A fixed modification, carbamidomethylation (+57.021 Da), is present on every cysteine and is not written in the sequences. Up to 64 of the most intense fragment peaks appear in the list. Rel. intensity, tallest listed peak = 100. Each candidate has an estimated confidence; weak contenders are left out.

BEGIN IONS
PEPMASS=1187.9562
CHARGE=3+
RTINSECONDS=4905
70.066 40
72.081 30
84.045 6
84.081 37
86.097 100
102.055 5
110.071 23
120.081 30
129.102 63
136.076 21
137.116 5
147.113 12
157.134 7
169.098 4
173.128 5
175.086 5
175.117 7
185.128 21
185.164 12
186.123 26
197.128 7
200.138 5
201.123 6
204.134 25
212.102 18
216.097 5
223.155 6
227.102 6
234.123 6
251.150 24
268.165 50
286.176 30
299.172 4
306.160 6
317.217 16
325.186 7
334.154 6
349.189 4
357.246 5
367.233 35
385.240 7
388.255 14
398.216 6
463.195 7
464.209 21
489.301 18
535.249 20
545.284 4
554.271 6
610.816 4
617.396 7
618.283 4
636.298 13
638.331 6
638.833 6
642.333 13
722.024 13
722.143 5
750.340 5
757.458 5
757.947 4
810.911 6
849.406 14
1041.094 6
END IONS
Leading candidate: YGKDATNVGDEGGFAPNILENKEGLELLKTAIGK (confidence 90%)
Chemical formula: C157H253N41O53
Monoisotopic mass: 3560.8362 Da
Precursor mass error: +3.0 ppm
Cleavages seen: 12 of 33
Protein: Alpha-enolase (ENO1, P06733)
Residues: 200-233
Residues whose order the peaks leave open: Y1-K3, G9-L28
Peak assignments: y1 +K 147.113, y2 +G 204.134, y3 +I 317.217, y4 +A 388.255, y5 +T 489.301, y6 +K 617.396, b3 +YGK 349.189, b4 +D 464.209, b5 +A 535.249, b6 +T 636.298, b7 +N 750.340, b8 +V 849.406, y1-H2O 129.102, y2-H2O 186.123, b6-H2O 618.283, internal AI-CO 157.134, internal AP 169.098, internal AI 185.128, internal PN 212.102, internal TN 216.097, internal TAI-H2O 268.165, internal TAI 286.176, internal PNI 325.186, imm. P 70.066, imm. V 72.081, imm. E-H2O 84.045, imm. K-NH3 84.081, imm. L/I 86.097, imm. E 102.055, imm. F 120.081, imm. Y 136.076

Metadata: Sample: Homo sapiens. Sample details: strain: U2OS; material: cells; method: SILAC labelling, Q Exactive. The proteins underwent trypsin digestion. Peptide fragmentation: HCD.